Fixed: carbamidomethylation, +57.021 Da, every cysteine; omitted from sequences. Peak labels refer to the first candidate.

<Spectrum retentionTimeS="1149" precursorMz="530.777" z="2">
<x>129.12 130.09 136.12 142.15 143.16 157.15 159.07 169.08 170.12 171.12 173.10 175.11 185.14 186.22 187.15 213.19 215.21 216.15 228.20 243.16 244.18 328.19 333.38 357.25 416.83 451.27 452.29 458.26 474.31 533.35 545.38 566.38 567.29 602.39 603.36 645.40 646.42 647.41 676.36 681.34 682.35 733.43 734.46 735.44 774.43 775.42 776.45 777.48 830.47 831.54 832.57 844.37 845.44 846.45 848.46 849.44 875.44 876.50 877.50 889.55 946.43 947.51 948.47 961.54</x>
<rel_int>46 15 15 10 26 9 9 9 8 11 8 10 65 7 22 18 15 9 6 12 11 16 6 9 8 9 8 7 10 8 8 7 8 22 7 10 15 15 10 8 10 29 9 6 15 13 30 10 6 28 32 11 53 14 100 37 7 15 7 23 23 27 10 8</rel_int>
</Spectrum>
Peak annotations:
m/z 175.11: y1
m/z 474.31: y4
m/z 545.38: y5
m/z 602.39: y6
m/z 733.43: y7
m/z 848.46: y8
m/z 961.54: y9
m/z 213.19: b2
m/z 328.19: b3
m/z 157.15: y1-H2O
m/z 830.47: y8-H2O
m/z 185.14: a2
m/z 603.36: y6 iso1
m/z 734.46: y7 iso1
m/z 849.44: y8 iso1
First choice: VIDMGAGLER (almost certain, 99%)
Modifications: none
Formula: C44H77N13O15S
Bond coverage: 7 of 9
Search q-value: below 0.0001
Protein match: Alanine--tRNA ligase (alaS, A9A565)
Organism: Nitrosopumilus maritimus
Precursor neutral mass: 1059.539 Da

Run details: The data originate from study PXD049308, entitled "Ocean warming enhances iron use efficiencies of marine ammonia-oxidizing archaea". The specimen is from Nitrosopumilus maritimus SCM1. Sample conditions: strain: SCM1; material: whole cells; medium: trace metal clean medium with 1 mM ammonia. The protease used was trypsin. Analysis was carried out on Orbitrap Fusion. Low-resolution MS/MS; allow 0.5 m/z on fragment masses.